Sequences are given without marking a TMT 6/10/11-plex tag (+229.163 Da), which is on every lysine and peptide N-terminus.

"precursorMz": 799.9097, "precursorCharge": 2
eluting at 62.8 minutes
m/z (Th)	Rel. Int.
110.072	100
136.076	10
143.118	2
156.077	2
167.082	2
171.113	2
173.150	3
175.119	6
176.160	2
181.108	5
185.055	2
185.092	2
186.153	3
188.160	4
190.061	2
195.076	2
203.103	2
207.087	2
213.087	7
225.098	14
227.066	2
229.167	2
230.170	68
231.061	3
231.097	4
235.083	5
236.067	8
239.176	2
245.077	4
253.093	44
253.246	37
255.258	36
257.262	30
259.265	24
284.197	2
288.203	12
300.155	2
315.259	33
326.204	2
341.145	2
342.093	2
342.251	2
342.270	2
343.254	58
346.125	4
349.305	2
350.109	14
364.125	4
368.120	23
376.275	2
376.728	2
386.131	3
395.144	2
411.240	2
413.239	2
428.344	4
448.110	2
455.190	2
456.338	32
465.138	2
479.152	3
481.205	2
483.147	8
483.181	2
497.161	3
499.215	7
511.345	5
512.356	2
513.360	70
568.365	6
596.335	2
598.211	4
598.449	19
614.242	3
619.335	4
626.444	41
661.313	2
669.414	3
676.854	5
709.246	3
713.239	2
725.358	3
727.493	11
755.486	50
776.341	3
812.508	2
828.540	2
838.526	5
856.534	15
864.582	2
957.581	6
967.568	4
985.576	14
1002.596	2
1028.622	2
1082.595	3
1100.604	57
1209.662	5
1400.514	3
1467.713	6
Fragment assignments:
ion	m/z
y4	499.215
y5 +D	614.242
b1 +L	343.254
b2 +L	456.338
b3 +G	513.360
b4 +I	626.444
b5 +E	755.486
b6 +T	856.534
b7 +E	985.576
b8 +D	1100.604
b9++ +H	619.335
b10++ +D	676.854
b11 +D	1467.713
y4-H2O	481.205
b6-H2O	838.526
b7-H2O	967.568
b8-H2O	1082.595
b11-H2O++	725.358
a1	315.259
a2	428.344
a4	598.449
a5	727.493
a6	828.540
a7	957.581
internal-LG-CO	143.118
internal-LG	171.113
internal-ET-CO	203.103
internal-ET-H2O	213.087
internal-DH-CO	225.098
internal-ED-H2O	227.066
internal-DD	231.061
internal-ET	231.097
internal-ED	245.077
internal-DH	253.093
internal-LGI	284.197
internal-GIE	300.155
internal-TED	346.125
internal-DHD	368.120
internal-LGIE	413.239
internal-DHDD	483.147
internal-TEDH	483.181
internal-EDHD	497.161
H immonium	110.072
whole tag	230.170
Proposed peptide: LLGIETEDHDDL
Confidence: high
PTMs: only the fixed ones
Formula: C66[13C]4H112N15[15N]O26
Error: +0.6 ppm
Backbone bonds with an ion: 11 of 11
Species: Pisum sativum

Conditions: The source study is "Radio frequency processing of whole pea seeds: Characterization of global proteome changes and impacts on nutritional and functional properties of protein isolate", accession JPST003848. The sample is from Lathyrus oleraceus subsp. oleraceus. Experimental condition: material: seed protein isolate. The peptides come from proteins digested with trypsin. Instrument of acquisition: Q Exactive.